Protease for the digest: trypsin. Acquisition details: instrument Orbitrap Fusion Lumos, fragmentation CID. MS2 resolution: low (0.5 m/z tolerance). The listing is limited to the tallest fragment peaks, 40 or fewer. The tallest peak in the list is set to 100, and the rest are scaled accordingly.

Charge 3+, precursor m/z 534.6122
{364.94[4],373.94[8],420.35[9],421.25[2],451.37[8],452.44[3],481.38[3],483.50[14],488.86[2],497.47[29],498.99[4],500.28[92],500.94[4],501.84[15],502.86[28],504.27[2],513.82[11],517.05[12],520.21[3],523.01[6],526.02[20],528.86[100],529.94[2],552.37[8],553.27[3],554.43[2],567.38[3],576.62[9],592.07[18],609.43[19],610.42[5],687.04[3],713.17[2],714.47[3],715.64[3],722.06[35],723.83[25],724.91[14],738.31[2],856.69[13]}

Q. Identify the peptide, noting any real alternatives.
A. [+304.2071]-DFC[+57.0215]EHGTK[+304.2071] [secure, 98%]

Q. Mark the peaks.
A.
373.94	y4++
420.35	b1
421.25	b1 M+1
451.37	y1
452.44	y1 M+1
497.47	b5++
526.02	b6++
528.86	precursor-H2O+++
552.37	y2
553.27	y2 M+1
567.38	b2
576.62	b7++
592.07	y7++
609.43	y3
610.42	y3 M+1

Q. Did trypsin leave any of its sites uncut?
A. Missed sites: 0.